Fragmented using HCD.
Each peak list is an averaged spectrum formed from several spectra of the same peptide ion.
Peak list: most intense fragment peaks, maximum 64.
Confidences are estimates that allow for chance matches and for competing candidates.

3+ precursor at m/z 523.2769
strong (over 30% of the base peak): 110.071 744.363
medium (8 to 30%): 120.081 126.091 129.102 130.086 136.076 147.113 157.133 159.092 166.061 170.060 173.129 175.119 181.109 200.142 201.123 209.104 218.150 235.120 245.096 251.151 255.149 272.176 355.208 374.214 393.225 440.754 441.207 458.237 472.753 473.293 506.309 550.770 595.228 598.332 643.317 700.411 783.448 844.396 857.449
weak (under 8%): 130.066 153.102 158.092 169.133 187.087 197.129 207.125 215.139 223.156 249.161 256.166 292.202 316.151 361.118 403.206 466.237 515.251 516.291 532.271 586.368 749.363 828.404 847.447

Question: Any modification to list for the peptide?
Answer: Yes, it is modified: carbamidomethylation on C8.

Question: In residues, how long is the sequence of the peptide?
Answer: A total of 14 residues.

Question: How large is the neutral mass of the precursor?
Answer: 1566.809 Da, from (m/z − 1.00728) × 3.

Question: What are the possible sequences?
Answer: HAIAIPHC(+57.02)EAIHAK
Estimated confidence: 0.99
Alternative assignments: none found

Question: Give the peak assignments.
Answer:
- 110.071: H immonium
- 129.102: y1-H2O
- 130.086: y1-NH3
- 147.113: y1
- 181.109: a2
- 200.142: y2-H2O
- 201.123: y2-NH3
- 209.104: b2
- 218.150: y2
- 256.166: internal AIA
- 355.208: y3
- 361.118: internal C(+57.02)EA
- 393.225: b4
- 506.309: b5
- 515.251: b9++
- 550.770: b10++
- 595.228: internal PHC(+57.02)EA
- 828.404: y7

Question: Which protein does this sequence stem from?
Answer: PTS system galactitol-specific EIIA component (gatA, P69828), residues 56 to 69.

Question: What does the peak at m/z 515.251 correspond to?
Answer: Identity of m/z 515.251: b9++ - the first 9 residues (HAIAIPHCE), charge 2+.